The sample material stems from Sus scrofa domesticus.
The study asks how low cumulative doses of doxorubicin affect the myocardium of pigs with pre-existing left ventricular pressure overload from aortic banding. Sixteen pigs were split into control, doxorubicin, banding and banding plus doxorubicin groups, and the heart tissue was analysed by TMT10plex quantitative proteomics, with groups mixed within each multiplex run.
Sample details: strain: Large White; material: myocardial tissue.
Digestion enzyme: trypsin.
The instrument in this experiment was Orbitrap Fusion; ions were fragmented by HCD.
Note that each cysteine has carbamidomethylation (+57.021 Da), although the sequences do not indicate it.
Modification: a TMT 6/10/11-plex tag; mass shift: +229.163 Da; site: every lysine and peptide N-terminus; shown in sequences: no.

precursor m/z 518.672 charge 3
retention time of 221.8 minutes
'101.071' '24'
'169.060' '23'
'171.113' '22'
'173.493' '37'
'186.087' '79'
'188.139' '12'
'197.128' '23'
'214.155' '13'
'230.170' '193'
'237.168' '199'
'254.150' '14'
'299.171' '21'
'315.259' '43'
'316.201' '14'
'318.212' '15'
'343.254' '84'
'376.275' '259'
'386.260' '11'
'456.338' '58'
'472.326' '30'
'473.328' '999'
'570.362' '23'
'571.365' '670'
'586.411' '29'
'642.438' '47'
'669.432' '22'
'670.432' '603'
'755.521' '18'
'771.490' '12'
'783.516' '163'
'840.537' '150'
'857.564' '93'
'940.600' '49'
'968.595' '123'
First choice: ILDVLGQIPK, 99%
Modified residues: only the fixed ones
Chemical formula: C67[13C]8H130N14[15N]2O18
Monoisotopic mass: 1552.9958 Da
Explained intensity: 92%
Bond coverage: 9 of 9
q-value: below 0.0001
Observed mass: 1552.994 Da
Fragment annotation: 376.275 -> y1 | 473.328 -> y2 | 237.168 -> y2++ | 586.411 -> y3 | 771.490 -> y5 | 343.254 -> b1 | 456.338 -> b2 | 571.365 -> b3 | 670.432 -> b4 | 783.516 -> b5 | 840.537 -> b6 | 968.595 -> b7 | 315.259 -> a1 | 642.438 -> a4 | 755.521 -> a5 | 940.600 -> a7 | 171.113 -> int LG | 186.087 -> int GQ | 299.171 -> int LGQ | 101.071 -> immonium Q | 230.170 -> tag ion